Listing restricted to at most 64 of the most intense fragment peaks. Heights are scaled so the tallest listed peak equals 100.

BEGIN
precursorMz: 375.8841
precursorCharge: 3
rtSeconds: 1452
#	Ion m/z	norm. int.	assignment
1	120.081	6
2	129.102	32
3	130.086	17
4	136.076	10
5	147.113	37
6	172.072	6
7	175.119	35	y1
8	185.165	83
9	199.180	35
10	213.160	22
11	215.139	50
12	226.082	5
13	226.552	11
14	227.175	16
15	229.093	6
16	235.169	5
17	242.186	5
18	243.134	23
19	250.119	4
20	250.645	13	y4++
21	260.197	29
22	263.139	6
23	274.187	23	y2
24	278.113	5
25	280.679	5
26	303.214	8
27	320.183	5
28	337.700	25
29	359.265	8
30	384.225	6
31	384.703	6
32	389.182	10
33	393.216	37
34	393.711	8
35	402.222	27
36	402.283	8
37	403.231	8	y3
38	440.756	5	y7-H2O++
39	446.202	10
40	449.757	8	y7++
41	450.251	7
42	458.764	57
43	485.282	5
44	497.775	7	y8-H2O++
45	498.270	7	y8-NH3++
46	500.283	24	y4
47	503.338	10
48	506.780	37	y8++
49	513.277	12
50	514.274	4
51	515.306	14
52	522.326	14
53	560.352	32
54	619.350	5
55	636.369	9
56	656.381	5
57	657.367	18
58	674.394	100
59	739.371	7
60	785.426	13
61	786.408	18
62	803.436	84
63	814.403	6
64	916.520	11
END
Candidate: INRLEPEVR (confidence 85%)
Modifications: none
Calculated mass: 1124.6302 Da
Precursor mass error: +0.2 ppm
Bond coverage: 6 of 8
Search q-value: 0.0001
From protein: Protein translocase subunit SecA (secA, H9UDU6)
Residues: 26-34
Taxon: Fervidobacterium pennivorans
Neutral mass: 1124.630 Da
Likely co-fragmented peptide: GGNYVLK [z=2] - y1 147.113, b3 229.093, y2 260.197, y3 359.265, y4 522.326, y5 636.369

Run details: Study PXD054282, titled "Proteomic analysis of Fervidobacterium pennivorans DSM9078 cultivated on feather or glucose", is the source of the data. The biological material was derived from Fervidobacterium pennivorans DSM 9078. Sample details: strain: DSM 9078; genome: CP003260. Proteins were cut into peptides with trypsin. The instrument used was Orbitrap Exploris 480.